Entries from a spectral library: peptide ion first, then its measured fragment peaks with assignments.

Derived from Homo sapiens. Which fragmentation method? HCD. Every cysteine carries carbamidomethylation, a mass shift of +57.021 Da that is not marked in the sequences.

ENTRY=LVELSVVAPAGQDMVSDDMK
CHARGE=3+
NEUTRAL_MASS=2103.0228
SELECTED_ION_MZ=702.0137
	120.081, 50
	129.102, 24 [y1-H2O]
	130.086, 12 [y1-NH3]
	136.076, 18
	141.102, 28 [internal AP-CO]
	147.112, 28 [y1]
	169.097, 36 [internal AP]
	173.128, 22 [internal LS-CO]
	185.164, 75 [a2]
	201.123, 12 [internal LS]
	213.159, 50 [b2]
	226.118, 19 [internal PAG]
	229.118, 10 [internal VE]
	243.147, 11
	267.148, 41
	278.153, 55 [y2]
	282.180, 17
	286.176, 12 [internal SVV]
	295.143, 11
	310.176, 15
	312.155, 13
	318.093, 11 [internal SDD]
	339.203, 14 [internal VAPA]
	342.201, 46 [b3]
	354.177, 29 [internal PAGQ]
	381.249, 21
	393.174, 17
	407.224, 12
	410.172, 12
	411.222, 29
	452.285, 13
	455.285, 15 [b4]
	469.202, 42 [internal PAGQD]
	508.207, 17 [y4]
	510.291, 42
	524.307, 10 [b5-H2O]
	528.298, 14
	540.241, 25
	542.316, 14 [b5]
	581.327, 19
	595.238, 92 [y5]
	623.375, 37 [b6-H2O]
	641.384, 32 [b6]
	647.275, 100 [y12²⁺]
	680.397, 12
	682.795, 32 [y13²⁺]
	694.307, 65 [y6]
	738.411, 26
	740.450, 16 [b7]
	811.490, 14 [b8]
	813.445, 26
	825.345, 46 [y7]
	867.458, 23
	940.372, 69 [y8]
	954.504, 13
	996.498, 20
	1016.395, 17
	1111.525, 67
	1125.453, 54 [y10]
	1196.492, 24 [y11]
	1197.496, 24 [y11 isotope]
	1198.485, 11
	1293.542, 57 [y12]
	1364.579, 10 [y13]
$$$$
Confidence in the match: 99%

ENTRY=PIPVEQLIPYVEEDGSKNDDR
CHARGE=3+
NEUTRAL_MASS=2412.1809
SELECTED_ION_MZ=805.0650
	120.080, 15
	129.102, 8
	147.113, 6
	169.133, 65
	175.119, 22 [y1]
	183.149, 100 [a2]
	197.128, 39
	211.144, 31 [b2]
	233.128, 6
	242.149, 5
	258.107, 8
	261.123, 6
	272.171, 23
	290.145, 41 [y2]
	294.951, 6
	310.174, 4
	325.187, 4
	326.171, 31 [internal PVE]
	353.181, 8 [internal EQL-H2O]
	371.190, 29 [internal EQL]
	396.186, 7 [y7²⁺]
	403.778, 7
	453.700, 5 [y8²⁺]
	454.231, 30 [internal PVEQ]
	484.278, 5 [internal EQLI]
	539.321, 8
	556.232, 4
	567.315, 64 [internal PVEQL]
	632.280, 6 [y11²⁺]
	639.362, 6
	652.398, 7
	664.379, 5 [b6]
	680.397, 45 [internal PVEQLI]
	735.018, 45 [y19³⁺]
	735.354, 94 [y19³⁺ isotope]
	762.332, 90 [y13²⁺]
	762.835, 96 [y13²⁺ isotope]
	768.428, 8
	777.459, 13 [b7]
	791.366, 22 [y7]
	818.874, 25 [y14²⁺]
	819.377, 43 [y14²⁺ isotope]
	870.970, 14
	875.421, 7 [y15²⁺]
	875.917, 14 [y15²⁺ isotope]
	889.934, 5
	906.385, 8 [y8]
	920.471, 5
	930.930, 8 [y16-NH3²⁺]
	939.449, 6 [y16²⁺]
	939.948, 22
	940.477, 6
	1003.976, 6 [y17²⁺]
	1004.461, 28
	1035.432, 9 [y9]
	1053.996, 6 [b19-NH3²⁺]
	1102.009, 8 [y19²⁺]
	1102.520, 32
	1164.478, 21 [y10]
	1234.533, 6
	1235.501, 5
	1263.522, 9 [y11]
	1523.657, 69 [y13]
	1636.734, 7 [y14]
$$$$
Confidence in the match: 99%

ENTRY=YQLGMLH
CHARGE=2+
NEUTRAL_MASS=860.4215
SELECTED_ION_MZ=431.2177
	110.072, 17 [Imm-H]
	119.049, 6
	120.081, 2
	129.103, 2
	136.076, 100 [Imm-Y]
	147.044, 9
	156.077, 65 [y1]
	164.071, 2
	181.062, 2
	181.097, 38
	189.069, 1 [internal GM]
	197.128, 3
	202.087, 3
	208.953, 3
	210.951, 2
	214.156, 1 [internal QL-CO]
	225.123, 2
	242.151, 1 [internal QL]
	247.108, 1
	251.151, 3 [y2-H2O]
	257.132, 3
	258.076, 4
	264.134, 2 [a2]
	269.161, 20 [y2]
	275.103, 10 [b2-NH3]
	292.129, 22 [b2]
	299.172, 1 [internal QLG]
	302.153, 10 [internal LGM]
	337.187, 7
	340.681, 6
	360.031, 1
	361.027, 3
	387.242, 2
	400.202, 3 [y3]
	412.201, 1
	413.184, 3
	414.193, 2
	415.240, 1 [internal LGML]
	457.223, 19 [y4]
	524.303, 2
	525.288, 2
	552.297, 2
	570.307, 27 [y5]
	663.337, 1
	680.356, 3
	681.341, 18 [y6-NH3]
	698.365, 2 [y6]
$$$$
Confidence in the match: 99%

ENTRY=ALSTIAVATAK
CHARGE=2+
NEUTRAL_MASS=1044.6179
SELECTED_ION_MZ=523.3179
	116.071, 3
	127.051, 2
	129.103, 12 [y1-H2O]
	130.087, 4 [y1-NH3]
	143.082, 3
	145.061, 6
	147.113, 10 [y1]
	157.134, 100 [a2]
	161.093, 4 [internal ST-CO]
	171.077, 5 [internal ST-H2O]
	171.113, 4 [internal AV]
	185.129, 42 [b2]
	187.145, 4 [internal TI-CO]
	189.088, 5 [internal ST]
	215.140, 4 [internal TI]
	216.099, 21
	218.151, 9 [y2]
	238.156, 3
	242.151, 2 [internal AVA]
	244.094, 21
	254.151, 6 [b3-H2O]
	266.151, 3
	272.162, 6 [b3]
	275.209, 4
	284.162, 10
	284.198, 4 [internal IAV]
	286.177, 3 [internal TIA]
	297.157, 2
	302.172, 6 [y3-NH3]
	314.172, 6
	319.199, 18 [y3]
	325.189, 5
	337.189, 10
	343.163, 4
	343.199, 4 [internal AVAT]
	355.199, 11 [b4-H2O]
	372.225, 5 [y4-H2O]
	373.210, 15 [b4]
	385.247, 2 [internal TIAV]
	388.293, 3
	390.236, 23 [y4]
	396.226, 3
	413.245, 4
	422.253, 3 [y9-H2O²⁺]
	436.257, 3
	438.272, 3
	454.268, 3
	456.284, 2
	472.278, 5 [y5-NH3]
	489.305, 19 [y5]
	525.305, 3
	543.315, 2 [y6-NH3]
	560.342, 50 [y6]
	588.374, 6
	626.354, 4
	673.427, 22 [y7]
	701.459, 9
	774.476, 15 [y8]
	800.528, 8
	808.459, 3
	825.488, 6
	843.498, 6 [y9-H2O]
	861.509, 48 [y9]
	871.495, 4
$$$$
Confidence in the match: 99%